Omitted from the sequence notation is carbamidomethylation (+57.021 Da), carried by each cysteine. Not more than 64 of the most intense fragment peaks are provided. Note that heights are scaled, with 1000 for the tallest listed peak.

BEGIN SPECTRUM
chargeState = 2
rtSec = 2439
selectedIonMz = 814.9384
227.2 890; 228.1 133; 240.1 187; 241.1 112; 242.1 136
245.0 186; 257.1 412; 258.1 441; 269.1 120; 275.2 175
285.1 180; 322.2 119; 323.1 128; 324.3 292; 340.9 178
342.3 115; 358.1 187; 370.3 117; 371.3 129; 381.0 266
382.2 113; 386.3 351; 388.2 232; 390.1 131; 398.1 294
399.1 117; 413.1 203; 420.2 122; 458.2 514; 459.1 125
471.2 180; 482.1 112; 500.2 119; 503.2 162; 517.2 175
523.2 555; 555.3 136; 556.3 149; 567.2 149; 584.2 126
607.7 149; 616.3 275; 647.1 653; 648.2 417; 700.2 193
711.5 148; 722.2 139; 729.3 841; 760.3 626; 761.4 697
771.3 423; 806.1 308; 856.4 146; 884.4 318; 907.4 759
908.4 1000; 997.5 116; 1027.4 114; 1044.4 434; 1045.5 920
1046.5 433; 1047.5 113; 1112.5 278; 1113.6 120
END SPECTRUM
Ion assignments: 227.2: b2-NH3 | 257.1: y2-H2O | 275.2: y2 | 370.3: y3-H2O | 386.3: b8++ | 388.2: y3 | 458.2: b4 | 459.1: b4 isotope | 517.2: y4 | 700.2: b7 | 771.3: b8 | 806.1: p-H2O++ | 856.4: a9 | 884.4: b9 | 997.5: b10 | 1112.5: b11 | 1113.6: b11 isotope
Assignment: RSVDGANAILDELQK
Estimated confidence: 0.98
Elemental formula: C68H117N21O25; Precursor error: +5.7 ppm; Matched intensity: 27%; Protein's organism: Bacillus subtilis; Order taken from the database: R1-D4, G5-N7, Q14-K15

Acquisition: This sample is of Bacillus subtilis subsp. subtilis NCIB 3610 = ATCC 6051 = DSM 10 origin. The sample: strain: NCIB 3610; material: pellicle biofilm cells; time: 28 h. Proteolysis was carried out with trypsin. Method used for fragmentation: HCD. Fragments were measured at unit resolution, so match them within 0.5 m/z.